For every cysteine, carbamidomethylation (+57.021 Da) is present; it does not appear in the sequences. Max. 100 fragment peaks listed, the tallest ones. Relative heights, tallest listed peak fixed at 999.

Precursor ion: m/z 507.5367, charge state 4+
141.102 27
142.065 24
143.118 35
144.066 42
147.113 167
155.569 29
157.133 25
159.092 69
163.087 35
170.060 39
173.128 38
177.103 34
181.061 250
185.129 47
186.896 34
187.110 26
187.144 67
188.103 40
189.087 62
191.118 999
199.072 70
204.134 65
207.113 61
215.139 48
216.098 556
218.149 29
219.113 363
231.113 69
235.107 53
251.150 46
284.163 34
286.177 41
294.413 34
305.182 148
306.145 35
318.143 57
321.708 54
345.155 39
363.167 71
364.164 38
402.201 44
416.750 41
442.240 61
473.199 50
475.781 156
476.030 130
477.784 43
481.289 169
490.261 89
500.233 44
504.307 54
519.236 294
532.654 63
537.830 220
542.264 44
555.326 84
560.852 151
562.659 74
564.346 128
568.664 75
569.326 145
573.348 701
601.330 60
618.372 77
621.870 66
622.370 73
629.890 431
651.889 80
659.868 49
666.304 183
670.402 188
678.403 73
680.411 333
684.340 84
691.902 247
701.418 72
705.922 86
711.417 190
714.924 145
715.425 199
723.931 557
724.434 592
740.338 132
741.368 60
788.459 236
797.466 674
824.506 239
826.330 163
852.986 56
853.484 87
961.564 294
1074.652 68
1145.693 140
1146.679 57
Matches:
- AFSQFSTLALHLRIHTGK [99%]
Modified residues: none
Theoretical neutral mass: 2026.1112 Da
Bonds covered: 15 of 17
Protein's organism: Homo sapiens
Observed mass: 2026.118 Da
Residues whose order the peaks leave open: A1-F2, L12-R13
Explained peaks: y(1) 147.11; internal-LA-28 157.13; internal-LA 185.13; y(2)-17 187.11; internal-TL-28 187.14; internal-SQ-28 188.10; internal-ST 189.09; a(2) 191.12; y(2) 204.13; internal-FS-28 207.11; internal-TL 215.14; internal-SQ 216.10; b(2) 219.11; internal-FS 235.11; internal-LH 251.15; internal-TLA 286.18; y(3) 305.18; b(3) 306.15; internal-FSQ-18 345.16; internal-FSQ 363.17; y(4) 442.24; y(8)^2+ 481.29; y(9)^2+ 537.83; y(5) 555.33; y(10)-18^2+ 564.35; y(10)^2+ 573.35; y(11)^2+ 629.89; y(12)^2+ 680.41; y(13)-18^2+ 714.92; y(13)-17^2+ 715.43; y(13)^2+ 723.93; y(13)^2+ isotope 724.43; y(14)-18^2+ 788.46; y(14)^2+ 797.47; y(7) 824.51; y(8) 961.56; y(9) 1074.65; y(10) 1145.69

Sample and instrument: Source species: Homo sapiens. Experimental condition: strain: U2OS; treatment: untreated; time: 0 h; extract: His10-SUMO-2 conjugate purification (denaturing). The proteins were cleaved with trypsin. Spectra were acquired by HCD fragmentation.